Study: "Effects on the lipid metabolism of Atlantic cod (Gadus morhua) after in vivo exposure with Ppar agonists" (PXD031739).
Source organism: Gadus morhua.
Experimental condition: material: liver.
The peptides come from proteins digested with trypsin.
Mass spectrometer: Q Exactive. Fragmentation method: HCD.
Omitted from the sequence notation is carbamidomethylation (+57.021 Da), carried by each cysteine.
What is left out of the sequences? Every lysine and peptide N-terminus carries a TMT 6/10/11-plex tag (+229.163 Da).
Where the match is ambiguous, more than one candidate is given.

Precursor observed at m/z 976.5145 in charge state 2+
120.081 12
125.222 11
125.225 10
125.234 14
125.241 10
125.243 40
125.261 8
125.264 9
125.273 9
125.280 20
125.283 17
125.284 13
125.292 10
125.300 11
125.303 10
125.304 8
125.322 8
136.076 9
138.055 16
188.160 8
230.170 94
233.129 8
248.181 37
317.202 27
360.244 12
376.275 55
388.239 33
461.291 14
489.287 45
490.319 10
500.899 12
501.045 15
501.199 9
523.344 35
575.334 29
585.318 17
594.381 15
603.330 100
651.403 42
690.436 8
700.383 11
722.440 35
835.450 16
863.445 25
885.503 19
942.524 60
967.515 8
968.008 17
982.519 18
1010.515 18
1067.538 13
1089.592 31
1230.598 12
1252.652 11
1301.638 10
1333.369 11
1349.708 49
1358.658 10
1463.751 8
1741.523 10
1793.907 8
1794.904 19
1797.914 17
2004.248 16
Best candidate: SATNPYFGYAGAFK
P(correct): 90%
Modifications: only the fixed ones; Formula: C87[13C]8H136N18[15N]2O24; Calculated mass: 1951.0245 Da; Precursor error: -5.2 ppm; Share of listed intensity explained: 69%; Bond coverage: 13 of 13; Observed mass: 1951.014 Da; Residues whose order the peaks leave open: none
Annotation:
120.081 12 imm. F
125.222 11 unassigned
125.225 10 unassigned
125.234 14 unassigned
125.241 10 unassigned
125.243 40 unassigned
125.261 8 unassigned
125.264 9 unassigned
125.273 9 unassigned
125.280 20 unassigned
125.283 17 unassigned
125.284 13 unassigned
125.292 10 unassigned
125.300 11 unassigned
125.303 10 unassigned
125.304 8 unassigned
125.322 8 unassigned
136.076 9 imm. Y
138.055 16 unassigned
188.160 8 unassigned
230.170 94 intact tag
233.129 8 unassigned
248.181 37 unassigned
317.202 27 b1
360.244 12 a2
376.275 55 y1
388.239 33 b2
461.291 14 a3
489.287 45 b3
490.319 10 unassigned
500.899 12 unassigned
501.045 15 unassigned
501.199 9 unassigned
523.344 35 y2
575.334 29 a4
585.318 17 b4-H2O
594.381 15 y3
603.330 100 b4
651.403 42 y4
690.436 8 unassigned
700.383 11 b5
722.440 35 y5
835.450 16 a6
863.445 25 b6
885.503 19 y6
942.524 60 y7
967.515 8 prec-H2O++
968.008 17 prec-NH3++
982.519 18 a7
1010.515 18 b7
1067.538 13 b8
1089.592 31 y8
1230.598 12 b9
1252.652 11 y9
1301.638 10 b10
1333.369 11 unassigned
1349.708 49 y10
1358.658 10 b11
1463.751 8 y11
1741.523 10 unassigned
1793.907 8 unassigned
1794.904 19 unassigned
1797.914 17 unassigned
2004.248 16 unassigned